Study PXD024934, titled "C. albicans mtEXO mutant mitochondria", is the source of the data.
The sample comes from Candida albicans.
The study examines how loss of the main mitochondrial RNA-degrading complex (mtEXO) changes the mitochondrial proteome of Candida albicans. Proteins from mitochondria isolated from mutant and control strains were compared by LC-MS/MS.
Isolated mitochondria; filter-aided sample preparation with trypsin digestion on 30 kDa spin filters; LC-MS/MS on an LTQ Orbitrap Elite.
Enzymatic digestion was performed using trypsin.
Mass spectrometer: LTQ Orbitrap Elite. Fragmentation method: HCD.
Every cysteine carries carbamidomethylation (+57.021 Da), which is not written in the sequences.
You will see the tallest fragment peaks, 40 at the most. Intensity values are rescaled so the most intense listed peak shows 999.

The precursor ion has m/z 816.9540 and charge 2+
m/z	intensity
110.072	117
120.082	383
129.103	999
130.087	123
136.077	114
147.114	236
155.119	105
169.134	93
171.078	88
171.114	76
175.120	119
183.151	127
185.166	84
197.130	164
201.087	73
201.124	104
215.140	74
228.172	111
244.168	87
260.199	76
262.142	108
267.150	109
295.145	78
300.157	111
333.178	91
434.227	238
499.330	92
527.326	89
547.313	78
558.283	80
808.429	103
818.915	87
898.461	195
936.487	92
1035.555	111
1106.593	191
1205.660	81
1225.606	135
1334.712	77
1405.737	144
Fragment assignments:
ion	m/z
y1 +K	147.114
y2 +D	262.142
y3 +A	333.178
y4 +T	434.227
y5 +I	547.313
y7 +NF	808.429
y8 +Q	936.487
y9 +V	1035.555
y10 +A	1106.593
y11 +V	1205.660
y12 +E	1334.712
y13 +A	1405.737
b2 +KV	228.172
b5 +AEV	527.326
y1-H2O	129.103
y1-NH3	130.087
a5	499.330
internal VAE	300.157
F immonium	120.082
Suggested sequence: KVAEVAVQNFITADK 99%
Elemental formula: C73H121N19O23 | Calculated monoisotopic mass: 1631.8883 Da | Precursor mass error: +3.2 ppm | Intensity explained: 61% | Bond coverage: 12 of 14 | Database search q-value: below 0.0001 | Organism: Candida albicans | Precursor neutral mass: 1631.893 Da | Stretches of unproven order: K1-V2, N9-F10